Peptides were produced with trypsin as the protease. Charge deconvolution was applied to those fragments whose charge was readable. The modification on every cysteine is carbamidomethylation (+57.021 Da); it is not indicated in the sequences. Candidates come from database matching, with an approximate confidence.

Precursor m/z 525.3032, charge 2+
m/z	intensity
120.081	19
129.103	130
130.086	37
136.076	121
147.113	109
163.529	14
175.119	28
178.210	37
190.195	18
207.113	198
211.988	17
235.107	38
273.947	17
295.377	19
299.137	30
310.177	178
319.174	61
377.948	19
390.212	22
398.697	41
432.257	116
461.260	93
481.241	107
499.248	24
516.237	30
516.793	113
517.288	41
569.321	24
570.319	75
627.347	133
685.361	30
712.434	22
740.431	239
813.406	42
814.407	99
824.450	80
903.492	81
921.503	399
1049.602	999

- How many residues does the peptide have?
  Number of residues: 9.

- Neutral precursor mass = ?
  The m/z less the proton mass (1.00728), all multiplied by 2, is 1048.592 Da.

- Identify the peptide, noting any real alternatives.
  KPNSSIIYK
Probability: 98%
Runners-up: -

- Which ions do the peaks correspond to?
  129.103: y1-H2O, 130.086: y1-NH3, 136.076: Imm-Y, 147.113: y1, 299.137: int PNS, 310.177: y2, 461.260: y8++, 499.248: int PNSSI, 516.793: precursor-NH3++, 627.347: b6, 712.434: a7, 740.431: b7, 824.450: y7, 903.492: b8, 921.503: y8, 1049.602: precursor

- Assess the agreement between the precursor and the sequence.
  The mass error is +0.1 ppm, as the calculated m/z is 525.3031.

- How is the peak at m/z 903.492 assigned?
  Peak at m/z 903.492, assigned b8: the first 8 residues (KPNSSIIY), charge 1+.

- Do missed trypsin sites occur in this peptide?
  No, none.

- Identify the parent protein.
  Ubiquitin carboxyl-terminal hydrolase 39 (LOC118262943, A0A9R0CVI7, Spodoptera frugiperda), residues 266 to 274 (shared; other genes: 2).